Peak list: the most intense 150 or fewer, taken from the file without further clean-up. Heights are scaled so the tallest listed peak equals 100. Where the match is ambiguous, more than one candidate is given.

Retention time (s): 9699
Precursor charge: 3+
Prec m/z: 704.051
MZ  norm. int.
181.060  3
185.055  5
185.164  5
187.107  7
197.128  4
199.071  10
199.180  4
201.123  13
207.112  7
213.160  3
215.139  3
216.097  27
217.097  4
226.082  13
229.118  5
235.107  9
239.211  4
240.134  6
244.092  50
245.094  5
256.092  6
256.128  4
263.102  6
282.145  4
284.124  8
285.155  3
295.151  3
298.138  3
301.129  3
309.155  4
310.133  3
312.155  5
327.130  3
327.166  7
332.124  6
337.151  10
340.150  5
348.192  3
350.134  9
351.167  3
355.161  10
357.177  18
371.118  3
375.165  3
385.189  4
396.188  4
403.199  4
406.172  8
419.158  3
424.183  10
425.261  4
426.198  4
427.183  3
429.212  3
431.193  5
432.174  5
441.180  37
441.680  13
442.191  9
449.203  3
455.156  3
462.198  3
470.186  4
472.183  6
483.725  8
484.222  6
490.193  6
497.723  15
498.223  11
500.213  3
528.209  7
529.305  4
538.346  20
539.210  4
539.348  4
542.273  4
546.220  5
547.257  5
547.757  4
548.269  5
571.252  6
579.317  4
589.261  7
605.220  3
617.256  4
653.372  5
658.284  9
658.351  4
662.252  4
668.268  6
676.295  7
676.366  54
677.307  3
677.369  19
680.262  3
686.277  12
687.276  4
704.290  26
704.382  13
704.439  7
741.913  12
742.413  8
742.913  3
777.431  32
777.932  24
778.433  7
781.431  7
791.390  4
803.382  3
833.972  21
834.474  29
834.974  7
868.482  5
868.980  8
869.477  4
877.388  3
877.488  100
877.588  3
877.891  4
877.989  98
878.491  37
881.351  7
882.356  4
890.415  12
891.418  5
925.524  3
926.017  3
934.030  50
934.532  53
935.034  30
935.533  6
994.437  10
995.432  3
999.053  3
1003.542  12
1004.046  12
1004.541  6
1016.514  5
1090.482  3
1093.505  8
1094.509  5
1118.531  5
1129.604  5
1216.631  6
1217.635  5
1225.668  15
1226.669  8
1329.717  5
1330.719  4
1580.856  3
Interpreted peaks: 425.26 is y3 | 538.35 is y4 | 653.37 is y5 | 781.43 is y6 | 1225.67 is y10 | 741.91 is y12 2+ | 777.43 is y13 2+ | 833.97 is y14 2+ | 877.49 is y15 2+ | 934.03 is y16 2+ | 244.09 is b2 | 357.18 is b3 | 1216.63 is b11 | 1329.72 is b12 | 295.15 is y2-NH3 | 868.48 is y15-H2O 2+ | 868.98 is y15-NH3 2+ | 925.52 is y16-NH3 2+ | 226.08 is b2-H2O | 340.15 is b3-NH3 | 426.20 is b4-H2O | 427.18 is b4-NH3 | 216.10 is a2 | 201.12 is internal IS | 207.11 is internal SF-CO | 217.10 is internal SF-H2O | 229.12 is internal DI | 235.11 is internal SF | 348.19 is internal SFL | 245.09 is b2 isotope | 539.35 is y4 isotope | 742.41 is y12 2+ isotope | 742.91 is y12 2+ 2nd isotope | 777.93 is y13 2+ isotope | 778.43 is y13 2+ 2nd isotope | 834.47 is y14 2+ isotope | 834.97 is y14 2+ 2nd isotope | 869.48 is y15-NH3 2+ isotope | 877.99 is y15 2+ isotope | 878.49 is y15 2+ 2nd isotope | 934.53 is y16 2+ isotope | 935.03 is y16 2+ 2nd isotope | 935.53 is y16 2+ 3rd isotope | 1217.64 is b11 isotope | 1226.67 is y10 isotope | 1330.72 is b12 isotope
Best candidate: NEISLATRPSFLQDILHR (0.99)
Mods: none
Formula: C93H152N28O28
Theoretical neutral mass: 2109.1331 Da
Explained intensity: 53%
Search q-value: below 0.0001
Protein match: Magnesium-transporting ATPase, P-type 1 (mgt, Q8KEQ5)
Position in protein: 68-85
Observed mass: 2109.131 Da
Order not shown by the fragments: N1-E2, T7-R8, P9-F11, L16-R18
Likely also present: HENHTFDLVILDPPSFTK (3+, m/z 704.02): 579.32 is y5 | 676.37 is y6 | 791.39 is y7 | 881.35 is b7 | 994.44 is b8 | 1093.51 is b9

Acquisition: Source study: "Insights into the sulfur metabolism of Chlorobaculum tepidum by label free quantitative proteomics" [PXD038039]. Taxonomy: Chlorobaculum tepidum TLS. Recorded for this sample: material: whole cell lysate; time: 20 hours post incubation. Proteins were proteolysed with trypsin. Tandem mass spectra were obtained by HCD.